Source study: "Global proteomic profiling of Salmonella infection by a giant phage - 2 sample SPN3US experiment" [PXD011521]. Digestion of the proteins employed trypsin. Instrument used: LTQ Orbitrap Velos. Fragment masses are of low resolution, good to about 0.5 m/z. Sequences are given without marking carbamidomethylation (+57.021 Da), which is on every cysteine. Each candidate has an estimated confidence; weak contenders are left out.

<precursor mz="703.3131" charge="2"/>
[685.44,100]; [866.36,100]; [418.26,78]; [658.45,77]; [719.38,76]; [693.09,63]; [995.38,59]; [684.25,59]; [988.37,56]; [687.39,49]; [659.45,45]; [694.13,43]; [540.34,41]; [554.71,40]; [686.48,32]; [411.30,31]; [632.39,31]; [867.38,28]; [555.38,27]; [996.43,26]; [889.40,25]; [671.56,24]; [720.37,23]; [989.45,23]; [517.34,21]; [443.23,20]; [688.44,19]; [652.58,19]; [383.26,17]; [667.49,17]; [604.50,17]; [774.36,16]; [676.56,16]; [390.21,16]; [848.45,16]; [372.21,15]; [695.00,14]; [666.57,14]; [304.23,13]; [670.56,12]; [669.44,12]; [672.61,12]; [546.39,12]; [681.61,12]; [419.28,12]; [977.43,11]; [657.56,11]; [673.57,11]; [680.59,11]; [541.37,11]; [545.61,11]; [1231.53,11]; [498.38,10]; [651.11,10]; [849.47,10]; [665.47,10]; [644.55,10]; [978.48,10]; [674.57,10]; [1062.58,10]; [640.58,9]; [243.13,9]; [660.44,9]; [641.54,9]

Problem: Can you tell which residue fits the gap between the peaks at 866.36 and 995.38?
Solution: Delta = 129.02; match: glutamate (E) (residue mass 129.04).

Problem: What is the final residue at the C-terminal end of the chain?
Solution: It is arginine (R).

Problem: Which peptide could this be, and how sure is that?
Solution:
1. (-17.03)-QSVLEM(+15.99)SDVNER	99%

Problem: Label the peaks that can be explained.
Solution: 866.36 (y7), 418.26 (y3), 719.38 (y6), 995.38 (y8), 988.37 (b9), 687.39 (b6), 540.34 (b5), 554.71 (y9++), 411.30 (b4), 632.39 (y5), 867.38 (y7 isotope), 996.43 (y8 isotope), 889.40 (b8), 720.37 (y6 isotope), 989.45 (b9 isotope), 517.34 (y4), 688.44 (b6 isotope), 383.26 (a4), 604.50 (y10++), 774.36 (b7), 848.45 (y7-H2O), 304.23 (y2), 669.44 (b6-H2O), 419.28 (y3 isotope), 977.43 (y8-H2O), 541.37 (b5 isotope), 1231.53 (b11), 498.38 (y8++), 849.47 (y7-H2O isotope)

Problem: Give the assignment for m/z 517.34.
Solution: m/z 517.34 is labelled y4, which refers to the last 4 residues (VNER), charge 1+.

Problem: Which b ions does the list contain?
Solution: b4, b5, b6, b7, b8, b9 and b11.